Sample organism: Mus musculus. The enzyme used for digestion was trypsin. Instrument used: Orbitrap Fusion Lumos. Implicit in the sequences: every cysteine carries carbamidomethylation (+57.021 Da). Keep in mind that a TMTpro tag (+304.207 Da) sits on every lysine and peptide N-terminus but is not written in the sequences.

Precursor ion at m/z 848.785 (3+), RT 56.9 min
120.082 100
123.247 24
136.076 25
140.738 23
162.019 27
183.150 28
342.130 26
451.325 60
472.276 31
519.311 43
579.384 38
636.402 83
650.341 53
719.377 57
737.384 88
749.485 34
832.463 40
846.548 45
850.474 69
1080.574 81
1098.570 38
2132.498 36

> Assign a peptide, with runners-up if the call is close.
1. DVMSLFTVPEDCPIGQK: near certain, 99%

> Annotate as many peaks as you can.
imm F at 120.082, b4 at 737.384, y3 at 636.402, b7-H2O at 1080.574, b5 at 850.474, y1 at 451.325, b4-H2O at 719.377, b3 at 650.341, y5 at 846.548, b2 at 519.311, b5-H2O at 832.463, b7 at 1098.570, y2 at 579.384, y4 at 749.485, internal-PED at 342.130

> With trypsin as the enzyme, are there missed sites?
Zero missed sites.

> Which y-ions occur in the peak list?
y1, y2, y3, y4 and y5.

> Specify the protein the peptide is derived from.
AMP deaminase 3 (Ampd3, O08739), residues 36 to 52.